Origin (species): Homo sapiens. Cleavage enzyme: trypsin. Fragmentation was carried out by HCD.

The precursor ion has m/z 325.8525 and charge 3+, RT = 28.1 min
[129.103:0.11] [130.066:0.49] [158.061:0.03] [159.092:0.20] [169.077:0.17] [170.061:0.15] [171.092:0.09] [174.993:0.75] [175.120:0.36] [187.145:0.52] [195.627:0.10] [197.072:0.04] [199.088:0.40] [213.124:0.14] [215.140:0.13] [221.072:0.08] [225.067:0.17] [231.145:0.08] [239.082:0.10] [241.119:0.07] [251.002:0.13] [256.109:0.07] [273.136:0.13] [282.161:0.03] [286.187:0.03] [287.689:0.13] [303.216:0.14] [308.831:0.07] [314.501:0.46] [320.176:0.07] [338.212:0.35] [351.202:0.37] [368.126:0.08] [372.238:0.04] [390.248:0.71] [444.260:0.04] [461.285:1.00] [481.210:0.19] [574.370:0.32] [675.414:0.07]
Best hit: NWTLASKR
Posterior probability: 99%
Modifications: none
Elemental formula: C43H70N14O12
Calculated mass: 974.5298 Da
Mass error: +6.0 ppm
Bonds covered: 6 of 7
Protein: PWWP domain-containing DNA repair factor 3A (PWWP3A, Q2TAK8)
Neutral mass: 974.536 Da
Peak labels: y4 461.285; y3 390.248; int TL-CO 187.145; y1 175.120; y6 2+ 338.212; y5 574.370; immonium W 159.092; y2 303.216; y5 2+ 287.689; a2 273.136; int TL 215.140; y3 2+ 195.627; y4 2+ 231.145; parent-NH3 3+ 320.176; y6 675.414; y3-H2O 372.238; y4-NH3 444.260; y2-NH3 286.187